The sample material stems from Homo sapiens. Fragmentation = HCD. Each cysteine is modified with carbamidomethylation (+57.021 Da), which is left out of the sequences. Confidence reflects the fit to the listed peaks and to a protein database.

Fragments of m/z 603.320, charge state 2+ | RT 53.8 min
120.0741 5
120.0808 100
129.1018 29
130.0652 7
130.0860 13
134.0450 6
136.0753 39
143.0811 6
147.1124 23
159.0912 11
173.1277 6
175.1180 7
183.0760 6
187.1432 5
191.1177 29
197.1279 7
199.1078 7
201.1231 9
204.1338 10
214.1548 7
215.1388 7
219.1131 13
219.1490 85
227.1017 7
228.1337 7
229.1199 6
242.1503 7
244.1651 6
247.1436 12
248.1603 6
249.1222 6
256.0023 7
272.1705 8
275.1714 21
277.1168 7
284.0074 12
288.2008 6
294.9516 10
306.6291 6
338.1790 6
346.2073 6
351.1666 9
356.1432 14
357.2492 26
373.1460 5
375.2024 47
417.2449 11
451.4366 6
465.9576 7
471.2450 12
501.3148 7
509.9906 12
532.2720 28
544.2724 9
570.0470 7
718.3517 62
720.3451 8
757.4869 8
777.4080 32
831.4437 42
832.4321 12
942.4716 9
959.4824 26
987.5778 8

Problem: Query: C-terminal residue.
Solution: That is lysine (K).

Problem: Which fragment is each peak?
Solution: 147.1124: y1 | 204.1338: y2 | 275.1714: y3 | 346.2073: y4 | 417.2449: y5 | 532.2720: y6 | 718.3517: y7 | 247.1436: b2 | 375.2024: b3 | 129.1018: y1-H2O | 130.0860: y1-NH3 | 351.1666: y7-NH3++ | 942.4716: y9-NH3 | 471.2450: y9-H2O++ | 219.1490: a2 | 143.0811: int. AA | 214.1548: int. QI-CO | 228.1337: int. VQ | 242.1503: int. QI | 120.0808: imm. F | 159.0912: imm. W

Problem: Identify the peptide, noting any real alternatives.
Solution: FVQIWDAAAGK (confident)